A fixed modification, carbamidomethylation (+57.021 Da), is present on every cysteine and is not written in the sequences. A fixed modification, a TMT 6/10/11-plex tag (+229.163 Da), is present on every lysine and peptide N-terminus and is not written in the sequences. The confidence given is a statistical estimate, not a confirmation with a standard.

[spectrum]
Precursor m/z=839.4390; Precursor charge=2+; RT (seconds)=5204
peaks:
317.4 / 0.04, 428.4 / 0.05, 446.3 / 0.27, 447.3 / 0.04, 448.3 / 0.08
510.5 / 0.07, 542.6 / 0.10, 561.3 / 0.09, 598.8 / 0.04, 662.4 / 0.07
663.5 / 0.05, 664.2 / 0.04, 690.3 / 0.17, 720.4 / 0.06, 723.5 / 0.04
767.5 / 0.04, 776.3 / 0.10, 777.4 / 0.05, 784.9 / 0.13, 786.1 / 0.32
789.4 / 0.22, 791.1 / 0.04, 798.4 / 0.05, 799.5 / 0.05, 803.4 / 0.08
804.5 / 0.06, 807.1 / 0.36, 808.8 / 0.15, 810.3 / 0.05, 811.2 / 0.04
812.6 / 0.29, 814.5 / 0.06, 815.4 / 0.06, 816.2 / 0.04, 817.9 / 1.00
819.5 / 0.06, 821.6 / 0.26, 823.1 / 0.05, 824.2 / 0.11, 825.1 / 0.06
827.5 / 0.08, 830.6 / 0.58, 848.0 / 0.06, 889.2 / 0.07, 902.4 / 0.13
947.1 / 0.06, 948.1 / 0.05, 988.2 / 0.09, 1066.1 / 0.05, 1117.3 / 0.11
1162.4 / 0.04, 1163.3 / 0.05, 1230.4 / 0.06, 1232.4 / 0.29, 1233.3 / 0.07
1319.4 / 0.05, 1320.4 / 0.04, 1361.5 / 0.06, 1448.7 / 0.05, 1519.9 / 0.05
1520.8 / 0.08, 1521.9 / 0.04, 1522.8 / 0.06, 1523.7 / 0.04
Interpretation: SMIEVLNTDSSPR - 99%
Modifications: only the fixed ones; Molecular formula: C67[13C]4H121N18[15N]O25S; Theoretical neutral mass: 1676.8606 Da; Bond coverage: 6 of 12; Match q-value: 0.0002; Protein: Tetratricopeptide repeat protein 13 (TTC13, Q8NBP0); Position in protein: 843-855; Species: Homo sapiens; Neutral mass: 1676.863 Da; Order not shown by the fragments: I3-E4, N7-D9, S10-R13
Peak labels: {"y4": 446.3, "y7": 776.3, "y8": 889.2, "y9": 988.2, "y12": 1361.5, "b2": 448.3, "b4": 690.3, "b5": 789.4, "b6": 902.4, "b9": 1232.4, "b3 or y5": 561.3, "y10 or b8": 1117.3, "precursor-H2O^2": 830.6, "y4 iso1": 447.3, "y7 iso1": 777.4, "b9 iso1": 1233.3}

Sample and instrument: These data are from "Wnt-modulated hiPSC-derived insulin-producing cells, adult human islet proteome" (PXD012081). Sample: Homo sapiens. Experimental condition: run type: fraction series; material: hiPSC-derived pancreatic endocrine cells and adult pancreatic islets (mixed in TMT pool); extract: basic pH reversed-phase peptide fraction. Digest: trypsin. Fragment spectra were generated by CID and measured on Orbitrap Fusion. MS2 resolution: low (0.5 m/z tolerance).